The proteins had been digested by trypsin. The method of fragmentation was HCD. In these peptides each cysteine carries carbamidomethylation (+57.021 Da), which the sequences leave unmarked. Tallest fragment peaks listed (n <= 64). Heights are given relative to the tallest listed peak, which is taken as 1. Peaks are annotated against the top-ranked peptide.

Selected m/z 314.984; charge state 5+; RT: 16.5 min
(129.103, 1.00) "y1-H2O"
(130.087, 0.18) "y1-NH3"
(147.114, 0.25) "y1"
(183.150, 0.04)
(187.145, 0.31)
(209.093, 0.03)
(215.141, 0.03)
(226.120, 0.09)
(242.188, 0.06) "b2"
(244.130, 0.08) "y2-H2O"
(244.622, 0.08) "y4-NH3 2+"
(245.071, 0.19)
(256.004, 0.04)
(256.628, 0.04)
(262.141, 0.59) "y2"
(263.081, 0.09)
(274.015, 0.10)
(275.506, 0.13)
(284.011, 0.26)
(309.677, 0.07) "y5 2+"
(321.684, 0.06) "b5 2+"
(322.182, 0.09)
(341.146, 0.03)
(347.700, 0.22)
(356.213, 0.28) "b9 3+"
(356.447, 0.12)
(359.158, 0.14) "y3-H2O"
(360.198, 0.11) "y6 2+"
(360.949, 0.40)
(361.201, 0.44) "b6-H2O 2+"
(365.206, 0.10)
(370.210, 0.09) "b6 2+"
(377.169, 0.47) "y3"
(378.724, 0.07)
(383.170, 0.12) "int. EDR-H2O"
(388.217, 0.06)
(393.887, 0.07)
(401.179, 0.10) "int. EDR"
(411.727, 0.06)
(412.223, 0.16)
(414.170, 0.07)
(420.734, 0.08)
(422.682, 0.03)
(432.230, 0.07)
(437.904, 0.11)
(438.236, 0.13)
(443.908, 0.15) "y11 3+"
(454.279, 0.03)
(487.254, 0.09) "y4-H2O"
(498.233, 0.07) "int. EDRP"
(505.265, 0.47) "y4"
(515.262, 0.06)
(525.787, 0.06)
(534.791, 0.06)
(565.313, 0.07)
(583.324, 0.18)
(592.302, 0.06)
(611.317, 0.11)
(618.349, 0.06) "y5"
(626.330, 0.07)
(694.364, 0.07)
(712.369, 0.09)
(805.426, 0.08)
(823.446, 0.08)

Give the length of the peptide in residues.
A total of 13 residues.

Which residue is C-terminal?
It is lysine (K).

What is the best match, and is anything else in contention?
IKEDRPITIKDDK, confident, 99%

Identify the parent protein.
Vacuolar protein sorting-associated protein 28 homolog (VPS28, Q9UK41), residues 110 to 122.